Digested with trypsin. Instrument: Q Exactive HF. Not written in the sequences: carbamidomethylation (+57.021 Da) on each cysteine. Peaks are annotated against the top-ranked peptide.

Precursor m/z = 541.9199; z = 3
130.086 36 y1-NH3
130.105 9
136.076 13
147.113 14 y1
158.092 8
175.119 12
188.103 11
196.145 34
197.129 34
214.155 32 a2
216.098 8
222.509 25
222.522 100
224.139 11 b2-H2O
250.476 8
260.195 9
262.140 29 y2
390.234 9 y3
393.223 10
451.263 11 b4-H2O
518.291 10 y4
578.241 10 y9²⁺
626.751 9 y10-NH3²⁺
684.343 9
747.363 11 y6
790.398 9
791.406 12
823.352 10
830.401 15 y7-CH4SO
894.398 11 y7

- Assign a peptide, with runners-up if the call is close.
  QIINTCM[Oxidation]NDQKDK
Posterior probability: 99%

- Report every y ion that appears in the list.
  y1, y2, y3, y4, y6, y7 and y9.

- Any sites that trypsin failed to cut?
  n = 1; after K11.

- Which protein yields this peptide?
  Elongation factor 2 (KK1_029179, A0A151S2W2), residues 269 to 281.

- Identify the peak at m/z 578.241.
  mz=578.241; ion=y9²⁺; description=the last 9 residues (TCMNDQKDK), charge 2+